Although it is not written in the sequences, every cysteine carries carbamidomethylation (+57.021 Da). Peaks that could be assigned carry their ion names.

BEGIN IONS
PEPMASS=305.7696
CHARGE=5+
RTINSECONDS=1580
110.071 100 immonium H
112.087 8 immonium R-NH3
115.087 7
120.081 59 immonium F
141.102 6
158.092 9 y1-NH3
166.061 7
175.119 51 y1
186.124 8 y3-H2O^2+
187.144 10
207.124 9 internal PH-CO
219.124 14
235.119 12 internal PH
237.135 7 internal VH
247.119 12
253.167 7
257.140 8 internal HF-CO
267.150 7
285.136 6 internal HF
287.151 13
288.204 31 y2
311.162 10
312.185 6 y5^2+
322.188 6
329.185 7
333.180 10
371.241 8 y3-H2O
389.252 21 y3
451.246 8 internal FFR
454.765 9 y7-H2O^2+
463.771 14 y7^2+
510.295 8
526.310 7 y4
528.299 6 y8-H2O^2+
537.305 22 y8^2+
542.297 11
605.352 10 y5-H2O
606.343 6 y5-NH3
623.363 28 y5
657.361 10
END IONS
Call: TNVHFFRPHTLR
Est. probability: 99%
Other possibilities: none close
Calculated mass: 1523.8110 Da | Mass error: +0.4 ppm | Backbone bonds with an ion: 7 of 11 | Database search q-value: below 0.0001 | Protein: Ribosomal protein RPL23A (RPL23A, A0A125YU29) | Position in protein: 46-57 | Taxon: Toxoplasma gondii | Observed mass: 1523.812 Da

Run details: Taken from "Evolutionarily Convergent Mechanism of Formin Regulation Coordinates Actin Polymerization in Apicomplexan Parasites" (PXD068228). The sample was taken from Toxoplasma gondii ME49. The study asks how formin 1 (FRM1) in Toxoplasma gondii is positioned at the parasite apex and regulated during the switch from intracellular replication to motility. Proteins bound to beads, likely co-purifying with FRM1, were identified by mass spectrometry; this revealed a complex with a protein methyltransferase. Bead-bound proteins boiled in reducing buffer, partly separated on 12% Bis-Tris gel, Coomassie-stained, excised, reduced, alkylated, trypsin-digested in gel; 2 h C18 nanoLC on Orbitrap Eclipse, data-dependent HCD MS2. enzyme=trypsin. MS/MS acquired on Orbitrap Eclipse.